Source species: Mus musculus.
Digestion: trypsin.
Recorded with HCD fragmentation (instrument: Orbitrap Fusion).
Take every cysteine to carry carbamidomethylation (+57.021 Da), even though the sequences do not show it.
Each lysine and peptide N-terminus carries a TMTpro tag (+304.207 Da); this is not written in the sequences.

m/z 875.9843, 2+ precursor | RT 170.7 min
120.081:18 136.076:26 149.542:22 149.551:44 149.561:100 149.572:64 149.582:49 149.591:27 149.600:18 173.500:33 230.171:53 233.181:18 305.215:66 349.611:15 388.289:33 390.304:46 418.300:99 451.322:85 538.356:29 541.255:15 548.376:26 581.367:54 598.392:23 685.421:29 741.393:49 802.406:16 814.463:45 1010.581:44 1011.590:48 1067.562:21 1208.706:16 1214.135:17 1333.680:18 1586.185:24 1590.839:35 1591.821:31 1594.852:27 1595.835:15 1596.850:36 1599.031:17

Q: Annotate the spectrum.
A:
- y1 +K, 451.322
- y2 +S, 538.356
- y3 +F, 685.421
- y4 +E, 814.463
- y6 +PV, 1010.581
- y8 +YC, 1333.680
- b1 +L, 418.300
- b2 +Y, 581.367
- b3 +C, 741.393
- a1, 390.304
- immonium F, 120.081
- immonium Y, 136.076
- tag ion, 305.215
- y6 13C, 1011.590

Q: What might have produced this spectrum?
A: LYCPVEFSK, 99%

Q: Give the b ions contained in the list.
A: b1, b2 and b3.

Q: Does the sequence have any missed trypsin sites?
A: Missed cleavages: none.